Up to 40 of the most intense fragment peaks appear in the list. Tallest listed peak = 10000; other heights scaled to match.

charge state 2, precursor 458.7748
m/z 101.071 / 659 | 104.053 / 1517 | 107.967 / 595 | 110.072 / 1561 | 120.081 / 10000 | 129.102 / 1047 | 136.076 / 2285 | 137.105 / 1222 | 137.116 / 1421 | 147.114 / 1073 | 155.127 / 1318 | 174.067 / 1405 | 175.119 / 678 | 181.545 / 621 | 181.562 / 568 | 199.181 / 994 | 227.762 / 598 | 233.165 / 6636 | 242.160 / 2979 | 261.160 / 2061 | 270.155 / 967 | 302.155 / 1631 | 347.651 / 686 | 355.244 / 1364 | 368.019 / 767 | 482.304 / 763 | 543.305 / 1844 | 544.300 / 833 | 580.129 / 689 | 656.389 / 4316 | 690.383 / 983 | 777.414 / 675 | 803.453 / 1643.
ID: LFIGMISK(+8.01)
Confidence in the match: firm, 99%
Not ruled out: none found
PTMs: a heavy SILAC label on K8 | Chemical formula: C37[13C]6H73N7[15N]2O10S | Precursor error: +0.8 ppm | Explained intensity: 67% | Backbone bonds with an ion: 6 of 7 | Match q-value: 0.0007 | Source protein: CUGBP Elav-like family member 1 (CELF1, Q92879) | Residues: 110-117 | Taxon: Homo sapiens | Observed mass: 915.535 Da | Stretches of unproven order: G4-M5
What each peak is: 120.081 = immonium F | 233.165 = a2 | 656.389 = y6 | 242.160 = y2 | 261.160 = b2 | 543.305 = y5 | 803.453 = y7 | 302.155 = int(IGM) | 104.053 = immonium M | 137.116 = y1-H2O | 355.244 = y3 | 155.127 = y1 | 544.300 = b5-H2O

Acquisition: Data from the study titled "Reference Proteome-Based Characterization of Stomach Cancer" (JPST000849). The origin of the sample is Homo sapiens. Sample conditions: strain: SNU-1; material: cells; health: stomach cancer; fraction: fraction 7. For digestion, trypsin was used. These are HCD spectra acquired on Q Exactive.